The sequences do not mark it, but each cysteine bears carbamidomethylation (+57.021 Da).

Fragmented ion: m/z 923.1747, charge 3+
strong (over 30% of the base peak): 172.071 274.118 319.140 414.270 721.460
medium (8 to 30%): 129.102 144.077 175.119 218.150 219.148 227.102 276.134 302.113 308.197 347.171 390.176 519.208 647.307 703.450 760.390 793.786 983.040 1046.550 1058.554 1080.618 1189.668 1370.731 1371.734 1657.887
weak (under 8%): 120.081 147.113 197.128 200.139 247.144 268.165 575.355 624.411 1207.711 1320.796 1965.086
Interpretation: [Carbamyl]-QFAPEYEKIANILKDKDPPIPVAK
Confidence: 90%
Close rivals: none close
Chemical formula: C128H203N31O37
Calculated mass: 2766.4956 Da
Mass error: +2.4 ppm
Intensity explained: 77%
Bonds covered: 10 of 23
Source protein: Protein disulfide-isomerase A4 (PDIA4, P13667)
Assignments: 721.460 is y7; 319.140 is b2; 414.270 is y4; 172.071 is b1; 129.102 is y1-H2O; 218.150 is y2; 144.077 is a1; 1189.668 is y21++; 519.208 is PEYE internal; 227.102 is PE internal; 302.113 is b2-NH3; 308.197 is PPI internal; 760.390 is PEYEKI internal; 390.176 is b3; 647.307 is PEYEK internal; 624.411 is y6; 1320.796 is y12; 268.165 is PVA internal; 120.081 is immonium F; 1207.711 is y11; 197.128 is PV internal; 575.355 is PPIPVA internal; 147.113 is y1; 200.139 is y2-H2O

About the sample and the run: Sample source (organism): Homo sapiens. Cleaved with trypsin. Method used for fragmentation: HCD.